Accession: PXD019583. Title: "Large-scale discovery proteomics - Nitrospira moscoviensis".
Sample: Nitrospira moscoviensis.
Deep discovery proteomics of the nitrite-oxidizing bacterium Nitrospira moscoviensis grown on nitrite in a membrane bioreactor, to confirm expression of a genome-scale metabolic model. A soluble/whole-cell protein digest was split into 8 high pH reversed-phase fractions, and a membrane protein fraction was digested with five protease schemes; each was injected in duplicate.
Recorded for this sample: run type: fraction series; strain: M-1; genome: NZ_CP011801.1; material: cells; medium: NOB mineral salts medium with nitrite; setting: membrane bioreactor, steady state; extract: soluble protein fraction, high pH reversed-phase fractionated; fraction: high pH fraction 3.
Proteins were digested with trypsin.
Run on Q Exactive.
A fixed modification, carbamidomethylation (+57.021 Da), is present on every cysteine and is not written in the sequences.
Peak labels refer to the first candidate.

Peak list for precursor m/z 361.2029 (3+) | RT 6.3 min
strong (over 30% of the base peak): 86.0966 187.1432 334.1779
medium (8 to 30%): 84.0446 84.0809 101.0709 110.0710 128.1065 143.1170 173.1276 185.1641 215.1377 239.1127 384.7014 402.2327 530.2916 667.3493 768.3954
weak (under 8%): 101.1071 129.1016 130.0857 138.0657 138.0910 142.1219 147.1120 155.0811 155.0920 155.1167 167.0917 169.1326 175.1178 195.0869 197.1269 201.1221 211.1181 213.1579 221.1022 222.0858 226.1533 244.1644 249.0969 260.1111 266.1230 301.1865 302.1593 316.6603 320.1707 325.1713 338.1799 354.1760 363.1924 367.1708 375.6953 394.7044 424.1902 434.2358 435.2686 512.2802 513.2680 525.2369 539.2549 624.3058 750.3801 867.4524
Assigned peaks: y1 at 147.1120, y2 at 244.1644, y3 at 301.1865, y4 at 402.2327, y5 at 530.2916, y6 at 667.3493, y6^2 at 334.1779, y7 at 768.3954, y7^2 at 384.7014, y8^2 at 434.2358, b2 at 215.1377, y1-H2O at 129.1016, y1-NH3 at 130.0857, y2-H2O at 226.1533, y5-H2O at 512.2802, y5-NH3 at 513.2680, y6-H2O^2 at 325.1713, y7-H2O at 750.3801, y7-H2O^2 at 375.6953, b2-H2O at 197.1269, a2 at 187.1432, int. GP at 155.0811, int. VT-CO at 173.1276, int. LV-CO at 185.1641, int. VT at 201.1221, int. TH-CO at 211.1181, int. LV at 213.1579, int. TH-H2O at 221.1022, int. TH at 239.1127, int. HQ at 266.1230, int. VTH-H2O at 320.1707, int. VTH at 338.1799, int. THQ at 367.1708, int. HQTG at 424.1902, Imm-Q-NH3 at 84.0446, Imm-K-NH3 at 84.0809, Imm-L/I at 86.0966, Imm-Q at 101.0709, Imm-K at 101.1071, Imm-H at 110.0710
Match: TLVTHQTGPK, confident, 99%
Modifications: none
Chemical formula: C47H80N14O15
Calculated monoisotopic mass: 1080.5928 Da
Protein's organism: Nitrospira moscoviensis
Stretches of unproven order: T1-L2